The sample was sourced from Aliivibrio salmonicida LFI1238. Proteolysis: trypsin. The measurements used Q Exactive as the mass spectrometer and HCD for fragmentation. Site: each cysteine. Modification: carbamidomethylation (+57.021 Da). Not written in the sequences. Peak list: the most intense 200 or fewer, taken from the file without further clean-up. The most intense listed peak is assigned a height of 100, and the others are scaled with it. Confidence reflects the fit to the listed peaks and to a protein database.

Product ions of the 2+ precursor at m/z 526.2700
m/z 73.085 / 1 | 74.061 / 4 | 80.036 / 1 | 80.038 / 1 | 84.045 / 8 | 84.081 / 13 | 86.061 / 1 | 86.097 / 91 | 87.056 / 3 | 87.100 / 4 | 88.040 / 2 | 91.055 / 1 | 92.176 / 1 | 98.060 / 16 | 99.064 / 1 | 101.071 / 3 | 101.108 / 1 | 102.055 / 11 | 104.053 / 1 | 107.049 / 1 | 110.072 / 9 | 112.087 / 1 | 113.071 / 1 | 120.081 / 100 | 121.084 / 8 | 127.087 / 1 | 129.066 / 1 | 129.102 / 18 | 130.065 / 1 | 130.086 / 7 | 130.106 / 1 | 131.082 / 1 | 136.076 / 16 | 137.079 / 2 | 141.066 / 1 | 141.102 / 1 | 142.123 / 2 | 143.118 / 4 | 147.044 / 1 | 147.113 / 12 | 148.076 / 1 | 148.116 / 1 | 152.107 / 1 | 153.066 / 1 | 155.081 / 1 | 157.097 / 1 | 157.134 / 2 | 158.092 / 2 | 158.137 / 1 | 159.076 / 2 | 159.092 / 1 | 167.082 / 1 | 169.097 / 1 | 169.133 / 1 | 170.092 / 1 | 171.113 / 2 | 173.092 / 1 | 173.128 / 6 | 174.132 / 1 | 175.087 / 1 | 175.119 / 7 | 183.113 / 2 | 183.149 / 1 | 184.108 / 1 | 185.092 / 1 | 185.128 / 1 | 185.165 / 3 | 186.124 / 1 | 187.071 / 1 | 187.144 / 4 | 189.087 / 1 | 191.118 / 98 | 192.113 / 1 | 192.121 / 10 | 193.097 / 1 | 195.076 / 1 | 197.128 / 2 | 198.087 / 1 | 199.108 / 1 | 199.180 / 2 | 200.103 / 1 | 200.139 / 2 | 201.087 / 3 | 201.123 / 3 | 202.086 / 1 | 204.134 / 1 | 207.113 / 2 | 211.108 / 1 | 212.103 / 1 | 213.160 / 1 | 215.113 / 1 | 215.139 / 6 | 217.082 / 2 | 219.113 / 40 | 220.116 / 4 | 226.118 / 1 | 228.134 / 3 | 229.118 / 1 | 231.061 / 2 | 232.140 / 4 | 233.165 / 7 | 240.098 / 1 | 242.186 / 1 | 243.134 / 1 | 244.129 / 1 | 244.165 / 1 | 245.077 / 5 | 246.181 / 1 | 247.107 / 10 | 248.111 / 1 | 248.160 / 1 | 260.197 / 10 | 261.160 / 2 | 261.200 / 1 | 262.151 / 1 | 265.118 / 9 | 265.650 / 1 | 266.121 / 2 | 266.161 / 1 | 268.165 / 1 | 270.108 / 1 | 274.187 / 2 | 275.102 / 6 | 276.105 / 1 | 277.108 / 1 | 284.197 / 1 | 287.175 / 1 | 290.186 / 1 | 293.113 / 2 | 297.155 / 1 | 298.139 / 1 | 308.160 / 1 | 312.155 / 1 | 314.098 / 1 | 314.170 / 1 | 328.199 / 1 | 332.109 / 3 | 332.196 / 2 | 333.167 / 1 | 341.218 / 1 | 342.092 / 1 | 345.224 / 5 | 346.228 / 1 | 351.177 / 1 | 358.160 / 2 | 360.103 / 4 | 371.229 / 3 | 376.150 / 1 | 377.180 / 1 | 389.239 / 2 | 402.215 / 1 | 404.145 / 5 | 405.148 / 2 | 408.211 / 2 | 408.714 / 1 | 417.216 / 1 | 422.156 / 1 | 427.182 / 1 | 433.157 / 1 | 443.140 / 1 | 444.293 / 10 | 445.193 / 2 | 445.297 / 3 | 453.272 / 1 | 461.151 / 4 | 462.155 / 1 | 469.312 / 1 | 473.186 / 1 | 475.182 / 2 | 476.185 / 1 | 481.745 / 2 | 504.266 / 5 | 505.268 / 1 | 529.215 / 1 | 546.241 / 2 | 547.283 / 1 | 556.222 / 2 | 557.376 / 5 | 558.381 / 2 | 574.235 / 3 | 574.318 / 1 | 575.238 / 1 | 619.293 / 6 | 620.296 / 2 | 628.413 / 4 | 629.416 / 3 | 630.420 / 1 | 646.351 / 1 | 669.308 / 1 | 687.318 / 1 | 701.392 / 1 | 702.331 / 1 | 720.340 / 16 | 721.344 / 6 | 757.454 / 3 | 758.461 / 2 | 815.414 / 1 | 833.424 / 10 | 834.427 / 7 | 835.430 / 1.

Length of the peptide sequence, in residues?
Length: 9 residues.

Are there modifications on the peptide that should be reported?
No, none to report.

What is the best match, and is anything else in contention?
AFLTDDELK (secure, 99%)

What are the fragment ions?
147.113: y1; 260.197: y2; 389.239: y3; 504.266: y4; 619.293: y5; 720.340: y6; 833.424: y7; 417.216: y7++; 219.113: b2; 332.196: b3; 129.102: y1-H2O; 130.086: y1-NH3; 242.186: y2-H2O; 371.229: y3-H2O; 702.331: y6-H2O; 815.414: y7-H2O; 408.211: y7-H2O++; 481.745: y8-H2O++; 191.118: a2; 187.144: int(LT-CO); 189.087: int(TD-CO); 197.128: int(LT-H2O); 215.139: int(LT); 217.082: int(TD); 231.061: int(DD); 233.165: int(FL-CO); 243.134: int(EL); 245.077: int(DE); 261.160: int(FL); 314.098: int(TDD-H2O); 332.109: int(TDD); 342.092: int(DDE-H2O); 358.160: int(DEL); 360.103: int(DDE); 445.193: int(LTDD); 461.151: int(TDDE); 473.186: int(DDEL); 74.061: imm T; 84.045: imm E-H2O; 84.081: imm K-NH3; 86.097: imm L/I; 88.040: imm D; 101.108: imm K; 102.055: imm E; 120.081: imm F; 87.100: imm L/I isotope; 121.084: imm F isotope; 130.106: y1-H2O isotope; 148.116: y1 isotope; 192.121: a2 isotope; 220.116: b2 isotope; 261.200: y2 isotope; 408.714: y7-H2O++ isotope; 462.155: int(TDDE) isotope; 505.268: y4 isotope; 620.296: y5 isotope; 721.344: y6 isotope; 834.427: y7 isotope; 835.430: y7 2nd isotope

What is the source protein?
Chloramphenicol acetyltransferase (VSAL_II0206, B6EQI7), residues 2 to 10.